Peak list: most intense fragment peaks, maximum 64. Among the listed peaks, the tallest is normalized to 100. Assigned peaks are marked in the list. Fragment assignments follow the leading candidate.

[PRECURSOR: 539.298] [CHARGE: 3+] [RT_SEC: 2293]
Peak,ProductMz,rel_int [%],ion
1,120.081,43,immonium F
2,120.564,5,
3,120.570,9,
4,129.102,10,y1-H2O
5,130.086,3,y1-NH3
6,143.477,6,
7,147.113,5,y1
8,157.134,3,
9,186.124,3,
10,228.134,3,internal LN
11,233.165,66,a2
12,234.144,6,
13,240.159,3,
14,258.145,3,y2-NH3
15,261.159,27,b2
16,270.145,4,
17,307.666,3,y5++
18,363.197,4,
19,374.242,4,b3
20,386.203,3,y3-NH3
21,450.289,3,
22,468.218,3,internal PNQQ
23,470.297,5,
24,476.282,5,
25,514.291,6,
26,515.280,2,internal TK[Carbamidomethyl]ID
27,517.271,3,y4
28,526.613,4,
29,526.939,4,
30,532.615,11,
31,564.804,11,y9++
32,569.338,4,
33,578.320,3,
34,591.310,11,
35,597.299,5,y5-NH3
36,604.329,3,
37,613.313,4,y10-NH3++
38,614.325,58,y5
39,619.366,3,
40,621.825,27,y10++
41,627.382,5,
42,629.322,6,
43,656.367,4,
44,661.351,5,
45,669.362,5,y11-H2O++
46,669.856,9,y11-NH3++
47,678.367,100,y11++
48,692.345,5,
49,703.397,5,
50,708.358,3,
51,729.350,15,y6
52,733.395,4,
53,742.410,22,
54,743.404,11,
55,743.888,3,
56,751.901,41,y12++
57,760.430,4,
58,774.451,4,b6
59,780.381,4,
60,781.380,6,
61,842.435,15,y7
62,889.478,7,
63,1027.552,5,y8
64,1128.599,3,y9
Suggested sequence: LFLNTK[Carbamidomethyl]IDPNQQK
Probability correct: 0.90
Modified residues: carbamidomethylation on K6
Calculated mass: 1614.8730 Da
Intensity explained: 71%
Cleavages seen: 10 of 12
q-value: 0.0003
Source protein: Condensin complex subunit capg-1 (capg-1, G5EFJ4)
Protein positions: 832-844
Measured neutral mass: 1614.872 Da

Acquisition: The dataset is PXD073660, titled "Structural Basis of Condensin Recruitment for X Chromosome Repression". The sample is from Caenorhabditis elegans. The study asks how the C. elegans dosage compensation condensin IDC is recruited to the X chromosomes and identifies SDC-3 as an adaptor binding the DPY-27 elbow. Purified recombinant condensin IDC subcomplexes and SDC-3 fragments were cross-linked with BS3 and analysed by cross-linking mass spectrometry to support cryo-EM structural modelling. Sample details: treatment: BS3 cross-linking; dose: 0.5 mM BS3; extract: in-gel trypsin digest of cross-linked bands. Protease: trypsin. The instrument in this experiment was Orbitrap Ascend.